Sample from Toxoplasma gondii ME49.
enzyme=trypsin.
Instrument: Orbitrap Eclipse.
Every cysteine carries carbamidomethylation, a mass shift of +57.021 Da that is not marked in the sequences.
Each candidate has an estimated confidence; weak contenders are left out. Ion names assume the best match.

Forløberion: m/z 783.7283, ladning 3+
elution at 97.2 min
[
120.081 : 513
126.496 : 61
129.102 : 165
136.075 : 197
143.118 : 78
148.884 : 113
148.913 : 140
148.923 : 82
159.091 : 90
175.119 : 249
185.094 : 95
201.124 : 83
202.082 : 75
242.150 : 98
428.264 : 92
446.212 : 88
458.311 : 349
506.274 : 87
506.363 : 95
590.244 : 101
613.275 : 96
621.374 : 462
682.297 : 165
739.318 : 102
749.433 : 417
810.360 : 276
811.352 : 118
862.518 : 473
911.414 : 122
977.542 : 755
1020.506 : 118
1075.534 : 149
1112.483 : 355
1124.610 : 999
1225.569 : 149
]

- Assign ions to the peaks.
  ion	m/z
y1 +R	175.119
y4 +GLL	458.311
y5 +Y	621.374
y6 +Q	749.433
y7 +L	862.518
y8 +D	977.542
y9 +F	1124.610
b6	682.297
b7 +G	739.318
b8 +A	810.360
b9 +T	911.414
b11 +SN	1112.483
b12 +I	1225.569
internal-SN	202.082
internal-LQ	242.150
immonium F	120.081
immonium Y	136.075

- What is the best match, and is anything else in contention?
  MHDGLQGATSNIFDLQYGLLR
Certainty: confident, 99%

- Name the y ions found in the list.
  y1, y4, y5, y6, y7, y8 and y9.

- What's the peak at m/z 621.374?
  The signal at m/z 621.374 is annotated y5: the last 5 residues (YGLLR), charge 1+.

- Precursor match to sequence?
  With a calculated m/z of 783.7267, the error comes to +2.0 ppm.

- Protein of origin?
  Nucleoporin autopeptidase (TGME49_259640, A0A125YI50), residues 2367 to 2387.